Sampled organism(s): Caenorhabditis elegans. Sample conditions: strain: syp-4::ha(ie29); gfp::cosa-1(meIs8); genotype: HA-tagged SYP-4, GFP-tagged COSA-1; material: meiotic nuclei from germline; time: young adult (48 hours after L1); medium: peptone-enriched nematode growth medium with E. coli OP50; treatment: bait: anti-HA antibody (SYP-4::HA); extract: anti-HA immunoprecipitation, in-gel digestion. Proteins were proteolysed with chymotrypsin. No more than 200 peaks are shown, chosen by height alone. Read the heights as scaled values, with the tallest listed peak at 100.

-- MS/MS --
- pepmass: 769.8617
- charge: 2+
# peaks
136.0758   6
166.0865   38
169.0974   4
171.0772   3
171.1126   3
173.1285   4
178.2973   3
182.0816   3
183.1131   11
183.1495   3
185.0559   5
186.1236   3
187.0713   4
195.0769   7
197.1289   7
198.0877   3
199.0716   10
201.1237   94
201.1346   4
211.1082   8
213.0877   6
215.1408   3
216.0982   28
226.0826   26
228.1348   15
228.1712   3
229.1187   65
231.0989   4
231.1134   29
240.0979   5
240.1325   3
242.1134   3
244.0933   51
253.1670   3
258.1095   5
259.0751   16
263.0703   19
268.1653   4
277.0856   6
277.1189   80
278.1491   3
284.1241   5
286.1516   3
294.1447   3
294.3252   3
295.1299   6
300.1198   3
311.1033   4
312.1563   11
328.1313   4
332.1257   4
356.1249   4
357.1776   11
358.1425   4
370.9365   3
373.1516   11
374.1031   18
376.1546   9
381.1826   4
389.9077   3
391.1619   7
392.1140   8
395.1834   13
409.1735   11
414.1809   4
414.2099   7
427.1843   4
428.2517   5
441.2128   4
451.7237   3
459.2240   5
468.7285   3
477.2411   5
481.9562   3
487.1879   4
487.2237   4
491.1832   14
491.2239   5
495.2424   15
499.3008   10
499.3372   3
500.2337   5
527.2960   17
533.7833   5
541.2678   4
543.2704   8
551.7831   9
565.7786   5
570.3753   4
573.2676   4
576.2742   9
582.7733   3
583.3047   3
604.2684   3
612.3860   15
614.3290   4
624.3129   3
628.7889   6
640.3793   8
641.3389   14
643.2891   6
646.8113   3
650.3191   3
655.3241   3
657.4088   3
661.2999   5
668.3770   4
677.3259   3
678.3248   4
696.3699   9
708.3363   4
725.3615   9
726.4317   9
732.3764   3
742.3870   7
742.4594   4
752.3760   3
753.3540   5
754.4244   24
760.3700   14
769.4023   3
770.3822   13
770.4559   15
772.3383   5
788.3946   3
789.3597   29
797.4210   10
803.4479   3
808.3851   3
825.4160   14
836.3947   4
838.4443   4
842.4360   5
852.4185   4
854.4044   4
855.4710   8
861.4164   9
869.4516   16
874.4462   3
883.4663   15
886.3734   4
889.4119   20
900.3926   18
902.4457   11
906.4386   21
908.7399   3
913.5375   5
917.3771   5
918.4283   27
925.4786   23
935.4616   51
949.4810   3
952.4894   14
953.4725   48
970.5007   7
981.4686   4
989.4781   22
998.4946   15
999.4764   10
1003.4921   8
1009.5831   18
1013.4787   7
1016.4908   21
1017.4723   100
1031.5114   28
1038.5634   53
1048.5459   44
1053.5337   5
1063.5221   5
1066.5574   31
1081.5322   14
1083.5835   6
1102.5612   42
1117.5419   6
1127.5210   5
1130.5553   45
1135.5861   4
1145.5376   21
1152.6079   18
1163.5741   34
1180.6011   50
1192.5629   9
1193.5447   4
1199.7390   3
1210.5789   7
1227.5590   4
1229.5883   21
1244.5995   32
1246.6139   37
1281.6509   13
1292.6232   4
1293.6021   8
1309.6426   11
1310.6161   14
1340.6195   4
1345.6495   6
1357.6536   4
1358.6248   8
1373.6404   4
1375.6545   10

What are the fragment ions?
* 166.0865 = y(1) +F
* 295.1299 = y(2) +E
* 409.1735 = y(3) +N
* 650.3191 = y(5) +QL
* 935.4616 = y(7) +RE
* 1048.5459 = y(8) +I
* 1163.5741 = y(9) +D
* 1310.6161 = y(10) +M[+15.9949]
* 229.1187 = b(2) +VE
* 376.1546 = b(3) +M[+15.9949]
* 491.1832 = b(4) +D
* 604.2684 = b(5) +I
* 760.3700 = b(6) +R
* 889.4119 = b(7) +E
* 1017.4723 = b(8) +Q
* 1130.5553 = b(9) +L
* 565.7786 = b(9)(2+)
* 1244.5995 = b(10) +N
* 1373.6404 = b(11) +E
* 277.1189 = y(2)-H2O
* 391.1619 = y(3)-H2O
* 918.4283 = y(7)-NH3
* 1031.5114 = y(8)-NH3
* 1246.6139 = y(10)-CH4SO
* 1375.6545 = y(11)-CH4SO
* 211.1082 = b(2)-H2O
* 312.1563 = b(3)-CH4SO
* 358.1425 = b(3)-H2O
* 427.1843 = b(4)-CH4SO
* 696.3699 = b(6)-CH4SO
* 825.4160 = b(7)-CH4SO
* 953.4725 = b(8)-CH4SO
* 500.2337 = b(8)-H2O(2+)
* 1066.5574 = b(9)-CH4SO
* 1180.6011 = b(10)-CH4SO
* 1309.6426 = b(11)-CH4SO
* 678.3248 = b(11)-H2O(2+)
* 201.1237 = a(2)
* 576.2742 = a(5)
* 732.3764 = a(6)
* 861.4164 = a(7)
* 989.4781 = a(8)
* 1102.5612 = a(9)
* 1345.6495 = a(11)
* 357.1776 = LNE internal
* 374.1031 = EM[+15.9949]D-H2O internal
* 392.1140 = EM[+15.9949]D internal
* 414.2099 = REQ internal
* 527.2960 = IREQ internal

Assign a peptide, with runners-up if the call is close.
{"VEM[+15.9949]DIREQLNEF": "firm, 99%"}

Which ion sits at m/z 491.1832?
You are looking at b(4) at m/z 491.1832, which corresponds to the first 4 residues (VEMD), charge 1+.